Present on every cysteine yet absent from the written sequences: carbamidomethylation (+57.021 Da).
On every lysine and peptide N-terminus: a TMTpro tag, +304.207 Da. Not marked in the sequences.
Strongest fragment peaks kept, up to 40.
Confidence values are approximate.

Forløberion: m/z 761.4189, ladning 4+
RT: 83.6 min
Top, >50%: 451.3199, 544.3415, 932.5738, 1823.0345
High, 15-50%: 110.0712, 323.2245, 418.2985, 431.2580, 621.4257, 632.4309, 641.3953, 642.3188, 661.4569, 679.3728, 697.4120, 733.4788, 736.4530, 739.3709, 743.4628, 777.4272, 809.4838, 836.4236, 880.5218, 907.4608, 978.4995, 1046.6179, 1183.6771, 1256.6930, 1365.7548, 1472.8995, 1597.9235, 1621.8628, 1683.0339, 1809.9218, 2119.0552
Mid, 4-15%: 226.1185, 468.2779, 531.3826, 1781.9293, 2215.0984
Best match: GS[+79.9663]LPPAALEPQTTVIHNPVDGIK
Assignment confidence: 98%
Other contenders: none
Mass error: +0.6 ppm | Share of listed intensity explained: 66% | Cleavages seen: 13 of 22 | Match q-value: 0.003 | Protein match: Calcium/calmodulin-dependent protein kinase type II subunit beta (Camk2b, P08413) | Position in protein: 370-392 | Protein's organism: Rattus norvegicus | Order not fixed by the main ion series: G1-L3, L8-E9, P10-Q11, T12-I15, P18-V19, G21-I22
Fragment annotation:
451.3199 → y1
621.4257 → y3
736.4530 → y4
932.5738 → y6
1046.6179 → y7
1183.6771 → y8
1597.9235 → y12
1823.0345 → y14
642.3188 → b3
739.3709 → b4
836.4236 → b5
907.4608 → b6
978.4995 → b7
431.2580 → b2-H3PO4
544.3415 → b3-H3PO4
641.3953 → b4-H3PO4
809.4838 → b6-H3PO4
880.5218 → b7-H3PO4
226.1185 → internal PQ
110.0712 → immonium H

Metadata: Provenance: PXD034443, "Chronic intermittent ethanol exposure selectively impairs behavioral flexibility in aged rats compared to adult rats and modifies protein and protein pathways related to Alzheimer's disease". Sample organism: Rattus norvegicus. The sample: material: hippocampus; time: young adult (8 weeks old at start); tmt mix: ethanol gavage and water gavage rats; fraction: 20. Protease used: trypsin. The peptides were measured on Q Exactive HF.